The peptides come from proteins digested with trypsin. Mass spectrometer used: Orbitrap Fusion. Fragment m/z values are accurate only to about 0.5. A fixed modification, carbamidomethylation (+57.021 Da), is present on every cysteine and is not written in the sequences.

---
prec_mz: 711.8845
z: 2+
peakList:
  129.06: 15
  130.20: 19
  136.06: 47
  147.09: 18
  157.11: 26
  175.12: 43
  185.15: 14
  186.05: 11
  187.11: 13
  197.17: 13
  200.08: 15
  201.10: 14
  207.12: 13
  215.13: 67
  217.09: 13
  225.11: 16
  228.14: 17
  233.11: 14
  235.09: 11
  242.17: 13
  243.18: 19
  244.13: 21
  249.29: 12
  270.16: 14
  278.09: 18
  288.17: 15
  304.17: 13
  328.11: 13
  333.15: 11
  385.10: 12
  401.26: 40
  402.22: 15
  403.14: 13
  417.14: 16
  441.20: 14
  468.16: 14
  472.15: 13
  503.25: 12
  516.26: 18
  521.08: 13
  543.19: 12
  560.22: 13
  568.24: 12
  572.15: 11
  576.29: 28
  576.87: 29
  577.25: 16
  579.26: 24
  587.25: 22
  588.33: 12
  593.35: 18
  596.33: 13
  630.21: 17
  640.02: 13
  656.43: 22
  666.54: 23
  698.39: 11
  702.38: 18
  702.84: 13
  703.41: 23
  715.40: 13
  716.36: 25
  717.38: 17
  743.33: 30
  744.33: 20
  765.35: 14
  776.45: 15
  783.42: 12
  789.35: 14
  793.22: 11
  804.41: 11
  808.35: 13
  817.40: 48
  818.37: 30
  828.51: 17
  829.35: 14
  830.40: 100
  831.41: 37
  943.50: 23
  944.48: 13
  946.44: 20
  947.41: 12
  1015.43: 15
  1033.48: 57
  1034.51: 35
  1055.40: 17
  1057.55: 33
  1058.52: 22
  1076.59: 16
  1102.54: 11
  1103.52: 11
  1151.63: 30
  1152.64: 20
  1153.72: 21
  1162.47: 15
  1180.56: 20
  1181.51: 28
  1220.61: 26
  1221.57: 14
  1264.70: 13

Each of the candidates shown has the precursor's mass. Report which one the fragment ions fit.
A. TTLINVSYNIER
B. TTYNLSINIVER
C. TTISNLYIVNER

B, namely TTYNLSINIVER.

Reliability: 0.99
Assigned peaks:
mz,ion
830.40,y7
136.06,imm. Y
175.12,y1
831.41,y7 M+1
1057.55,y9
743.33,y6
576.29,b5-NH3
157.11,y1-H2O
1220.61,y10
943.50,y8
1058.52,y9 M+1
516.26,y4
593.35,b5
630.21,y5
1221.57,y10 M+1
304.17,y2
702.84,p-H2O²⁺
403.14,y3
944.48,y8 M+1
1102.54,b10-NH3